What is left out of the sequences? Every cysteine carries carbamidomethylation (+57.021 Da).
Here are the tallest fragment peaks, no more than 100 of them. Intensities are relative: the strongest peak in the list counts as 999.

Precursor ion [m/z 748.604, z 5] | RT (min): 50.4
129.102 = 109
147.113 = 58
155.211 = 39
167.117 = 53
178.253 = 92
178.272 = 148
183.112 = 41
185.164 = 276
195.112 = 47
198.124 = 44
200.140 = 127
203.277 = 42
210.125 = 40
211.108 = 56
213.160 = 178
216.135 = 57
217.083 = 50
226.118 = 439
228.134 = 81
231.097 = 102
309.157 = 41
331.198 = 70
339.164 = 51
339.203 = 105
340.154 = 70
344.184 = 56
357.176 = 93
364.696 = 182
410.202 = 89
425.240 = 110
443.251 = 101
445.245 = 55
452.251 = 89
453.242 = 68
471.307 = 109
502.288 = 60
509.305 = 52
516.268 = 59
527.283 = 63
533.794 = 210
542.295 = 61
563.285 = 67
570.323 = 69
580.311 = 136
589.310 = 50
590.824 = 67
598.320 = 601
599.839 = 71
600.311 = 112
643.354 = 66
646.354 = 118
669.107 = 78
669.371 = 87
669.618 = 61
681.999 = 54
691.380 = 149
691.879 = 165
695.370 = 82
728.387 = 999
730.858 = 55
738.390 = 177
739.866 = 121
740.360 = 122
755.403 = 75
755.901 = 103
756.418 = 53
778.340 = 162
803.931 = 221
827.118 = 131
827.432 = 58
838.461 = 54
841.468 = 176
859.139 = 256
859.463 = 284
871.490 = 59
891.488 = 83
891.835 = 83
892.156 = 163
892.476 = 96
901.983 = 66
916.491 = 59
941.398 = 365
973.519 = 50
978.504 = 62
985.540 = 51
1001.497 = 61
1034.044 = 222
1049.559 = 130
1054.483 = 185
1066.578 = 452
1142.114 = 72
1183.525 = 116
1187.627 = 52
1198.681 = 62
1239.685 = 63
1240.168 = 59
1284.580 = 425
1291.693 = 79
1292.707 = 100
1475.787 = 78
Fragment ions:
ion	m/z
y1	147.113
y4	471.307
y6	728.387
y6 2+	364.696
y7	841.468
y9	1066.578
y9 2+	533.794
y11	1291.693
y11 2+	646.354
y13	1475.787
y13 2+	738.390
y19 2+	1034.044
y23 2+	1239.685
y24 3+	859.139
y25 3+	891.488
b2	228.134
b3	357.176
b22 3+	755.403
y1-H2O	129.102
y10-NH3 2+	589.310
b2-H2O	210.125
b2-NH3	211.108
b3-H2O	339.164
b3-NH3	340.154
b4-H2O	452.251
b4-NH3	453.242
b6-H2O 2+	339.203
b8-NH3	892.476
b10-H2O	1049.559
a2	200.140
internal QPSP	410.202
internal PPVSK	509.305
internal PKDVS	527.283
internal PKDVSA	598.320
y11 iso1	1292.707
Sequences that fit:
  QVEIPKDVSAPPPVSKPPAPTQPSPQPQIPCPARK, 0.90
Modifications: only the fixed ones
Elemental formula: C167H272N46O49S
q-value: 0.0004
Species: Mus musculus
Order not fixed by the main ion series: Q1-V2, I4-A10, P13-K16, P17-Q22, P23-S24, P25-Q26, P27-Q28, P30-C31, P32-R34
Probably mixed in: VITELYQENEMK/2 at m/z 748.87, with b2 213.160, b4 443.251, y6 778.340, y7 941.398, y8 1054.483, y9 1183.525, y10 1284.580

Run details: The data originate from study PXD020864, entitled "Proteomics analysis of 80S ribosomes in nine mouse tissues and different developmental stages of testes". Organism of origin: Mus musculus. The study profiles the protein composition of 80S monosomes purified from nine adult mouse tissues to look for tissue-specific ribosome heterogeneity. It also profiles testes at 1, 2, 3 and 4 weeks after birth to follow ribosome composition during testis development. Conditions of this sample: material: kidney; time: adult; extract: 80S ribosome (monosome) proteins. The protein sample was treated with trypsin for digestion. MS/MS on Orbitrap Fusion Lumos, fragmentation by HCD.